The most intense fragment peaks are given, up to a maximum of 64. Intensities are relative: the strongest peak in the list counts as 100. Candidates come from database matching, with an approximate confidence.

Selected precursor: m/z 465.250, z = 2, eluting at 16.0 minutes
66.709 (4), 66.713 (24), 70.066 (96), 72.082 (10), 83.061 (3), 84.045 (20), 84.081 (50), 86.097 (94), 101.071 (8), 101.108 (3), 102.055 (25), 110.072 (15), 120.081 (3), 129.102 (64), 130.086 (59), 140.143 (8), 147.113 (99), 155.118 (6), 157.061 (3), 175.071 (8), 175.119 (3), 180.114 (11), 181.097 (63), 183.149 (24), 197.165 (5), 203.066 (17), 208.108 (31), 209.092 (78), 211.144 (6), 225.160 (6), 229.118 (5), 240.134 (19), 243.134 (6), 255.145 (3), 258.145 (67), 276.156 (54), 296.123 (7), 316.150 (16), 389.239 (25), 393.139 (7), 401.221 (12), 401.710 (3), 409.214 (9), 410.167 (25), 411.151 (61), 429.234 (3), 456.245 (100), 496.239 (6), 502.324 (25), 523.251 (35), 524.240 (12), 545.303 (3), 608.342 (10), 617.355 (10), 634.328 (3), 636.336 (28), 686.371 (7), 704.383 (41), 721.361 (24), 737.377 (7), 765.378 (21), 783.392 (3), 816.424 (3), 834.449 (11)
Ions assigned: immonium P = 70.07, immonium E-H2O = 84.05, immonium K-NH3 = 84.08, immonium L/I = 86.10, a1 = 101.07, immonium K = 101.11, immonium E = 102.06, y1-H2O = 129.10, y1-NH3 = 130.09, y1 = 147.11, SD-CO internal = 175.07, SD internal = 203.07, b2-H2O = 208.11, b2-NH3 = 209.09, DL internal = 229.12, IE internal = 243.13, y2-H2O = 258.15, y2 = 276.16, b3-NH3 = 296.12, SDL internal = 316.15, y3 = 389.24, y7 2+ = 401.22, b4-H2O = 410.17, b4-NH3 = 411.15, SDLI internal = 429.23, parent-H2O 2+ = 456.25, y4 = 502.32, b5-H2O = 523.25, b5-NH3 = 524.24, y5 = 617.36, b6-H2O = 636.34, y6-H2O = 686.37, y6 = 704.38, b7-H2O = 765.38, b7 = 783.39
Suggested sequence: QPSDLIEK
ID confidence: 99%
Modifications: none
Chemical formula: C40H68N10O15
Intensity explained: 80%
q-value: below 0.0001
Source protein: TonB dependent receptor (MXAN_4559, Q1D3P6)
Location: 409-416
Observed mass: 928.485 Da

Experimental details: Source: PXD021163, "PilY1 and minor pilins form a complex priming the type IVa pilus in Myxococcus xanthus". Sample organism: Myxococcus xanthus DK 1622. Sample details: strain: DK1622 derivative. Digestion of the proteins employed trypsin. The mass spectrometer used for acquisition was Q Exactive.